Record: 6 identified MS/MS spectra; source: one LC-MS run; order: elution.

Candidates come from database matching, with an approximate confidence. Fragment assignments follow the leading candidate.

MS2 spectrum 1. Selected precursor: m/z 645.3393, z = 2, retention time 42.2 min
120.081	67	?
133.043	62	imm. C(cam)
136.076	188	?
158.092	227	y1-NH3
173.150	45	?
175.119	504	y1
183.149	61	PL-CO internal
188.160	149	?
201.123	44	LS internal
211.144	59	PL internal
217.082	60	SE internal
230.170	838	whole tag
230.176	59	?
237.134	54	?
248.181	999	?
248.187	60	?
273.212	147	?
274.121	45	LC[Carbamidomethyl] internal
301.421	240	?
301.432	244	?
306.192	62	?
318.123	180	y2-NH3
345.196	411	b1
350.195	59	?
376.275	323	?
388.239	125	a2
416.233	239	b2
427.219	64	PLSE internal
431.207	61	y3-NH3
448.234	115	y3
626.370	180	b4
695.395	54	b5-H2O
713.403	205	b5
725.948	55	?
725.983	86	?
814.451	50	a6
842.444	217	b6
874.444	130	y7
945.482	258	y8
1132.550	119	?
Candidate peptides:
* [TMT6plex]-DAPLSELC[Carbamidomethyl]R [very high, 99%]
Protein's organism: Mus musculus

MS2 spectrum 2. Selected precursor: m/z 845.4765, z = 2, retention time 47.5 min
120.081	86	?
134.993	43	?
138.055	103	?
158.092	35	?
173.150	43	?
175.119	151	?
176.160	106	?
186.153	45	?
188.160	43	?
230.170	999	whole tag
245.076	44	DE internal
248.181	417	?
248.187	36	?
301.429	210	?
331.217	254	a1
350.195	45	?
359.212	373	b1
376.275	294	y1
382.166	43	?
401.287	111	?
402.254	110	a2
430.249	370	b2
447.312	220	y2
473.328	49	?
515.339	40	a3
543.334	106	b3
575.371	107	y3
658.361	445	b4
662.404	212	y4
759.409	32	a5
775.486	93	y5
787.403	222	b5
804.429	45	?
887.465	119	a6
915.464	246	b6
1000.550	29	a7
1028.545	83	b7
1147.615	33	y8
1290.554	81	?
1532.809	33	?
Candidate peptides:
* [TMT6plex]-EALDEQLSQAK[TMT6plex] [very high, 99%]
Protein's organism: Mus musculus

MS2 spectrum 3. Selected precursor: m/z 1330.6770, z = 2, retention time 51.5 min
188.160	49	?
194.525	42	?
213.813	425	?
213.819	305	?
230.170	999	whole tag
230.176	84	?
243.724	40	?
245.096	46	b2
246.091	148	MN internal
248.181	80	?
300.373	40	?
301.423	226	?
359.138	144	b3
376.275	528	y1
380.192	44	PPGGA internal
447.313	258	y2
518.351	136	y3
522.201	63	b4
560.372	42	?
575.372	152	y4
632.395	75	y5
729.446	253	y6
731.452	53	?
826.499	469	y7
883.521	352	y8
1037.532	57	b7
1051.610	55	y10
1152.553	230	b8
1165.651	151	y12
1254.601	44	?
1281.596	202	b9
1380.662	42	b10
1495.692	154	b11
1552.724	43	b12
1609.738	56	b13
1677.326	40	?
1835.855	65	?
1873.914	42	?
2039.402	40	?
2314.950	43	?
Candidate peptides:
* [Acetyl]-AMNYSAK[TMT6plex]DEVDGGPAGPPGGAAK[TMT6plex] [very high, 99%]
Protein's organism: Mus musculus

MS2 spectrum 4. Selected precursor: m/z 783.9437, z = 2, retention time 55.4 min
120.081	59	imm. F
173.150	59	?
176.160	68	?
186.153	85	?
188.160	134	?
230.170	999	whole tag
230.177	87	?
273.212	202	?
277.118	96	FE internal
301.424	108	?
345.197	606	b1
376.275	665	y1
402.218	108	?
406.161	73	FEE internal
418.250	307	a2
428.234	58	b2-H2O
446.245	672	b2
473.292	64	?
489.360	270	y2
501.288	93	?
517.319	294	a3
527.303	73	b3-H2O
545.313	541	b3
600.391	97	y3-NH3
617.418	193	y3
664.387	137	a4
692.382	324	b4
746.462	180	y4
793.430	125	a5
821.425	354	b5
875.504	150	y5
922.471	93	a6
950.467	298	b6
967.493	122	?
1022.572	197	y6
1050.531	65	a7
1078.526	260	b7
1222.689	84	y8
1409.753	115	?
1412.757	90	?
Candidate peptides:
* [TMT6plex]-DTVFEEQIK[TMT6plex] [very high, 99%]
Protein's organism: Mus musculus

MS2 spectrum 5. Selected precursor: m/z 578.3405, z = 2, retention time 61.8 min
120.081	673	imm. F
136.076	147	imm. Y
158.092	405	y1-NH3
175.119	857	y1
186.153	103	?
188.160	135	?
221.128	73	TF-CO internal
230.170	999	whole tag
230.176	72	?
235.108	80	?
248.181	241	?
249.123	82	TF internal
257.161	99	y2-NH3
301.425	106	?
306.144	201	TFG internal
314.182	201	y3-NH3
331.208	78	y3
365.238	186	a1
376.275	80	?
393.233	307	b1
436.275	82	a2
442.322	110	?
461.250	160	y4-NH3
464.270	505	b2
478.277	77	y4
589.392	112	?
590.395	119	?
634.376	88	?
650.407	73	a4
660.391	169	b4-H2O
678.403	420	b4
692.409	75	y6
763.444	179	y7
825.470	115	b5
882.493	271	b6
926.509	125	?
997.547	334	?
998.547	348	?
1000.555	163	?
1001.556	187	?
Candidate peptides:
* [TMT6plex]-YALTFGVR [very high, 99%]
Protein's organism: Mus musculus

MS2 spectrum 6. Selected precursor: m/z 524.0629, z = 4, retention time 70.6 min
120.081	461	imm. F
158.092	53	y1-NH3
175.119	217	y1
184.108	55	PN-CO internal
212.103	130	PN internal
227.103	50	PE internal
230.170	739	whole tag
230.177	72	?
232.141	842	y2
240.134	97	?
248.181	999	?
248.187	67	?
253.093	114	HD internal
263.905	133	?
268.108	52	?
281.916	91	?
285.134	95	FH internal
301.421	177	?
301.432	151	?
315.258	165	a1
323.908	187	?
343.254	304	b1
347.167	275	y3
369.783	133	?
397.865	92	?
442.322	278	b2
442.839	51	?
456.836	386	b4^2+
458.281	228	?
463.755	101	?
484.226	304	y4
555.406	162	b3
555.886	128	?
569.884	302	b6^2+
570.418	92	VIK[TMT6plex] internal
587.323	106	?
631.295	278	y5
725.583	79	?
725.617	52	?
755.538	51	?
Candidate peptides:
* [TMT6plex]-IVIK[TMT6plex]PEPNLFHDGR [very high, 99%]
Protein's organism: Mus musculus

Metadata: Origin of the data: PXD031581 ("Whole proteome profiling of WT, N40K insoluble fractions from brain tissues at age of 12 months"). The sample derives from Mus musculus. Sample conditions: run type: fraction series; material: hippocampus; time: 12 months of age; extract: RIPA-insoluble fraction (8 M urea, 2% SDS); tmt mix: wild type and N40K transgenic; fraction: 30. Digestion: trypsin. How were the spectra acquired? On Q Exactive HF, using HCD.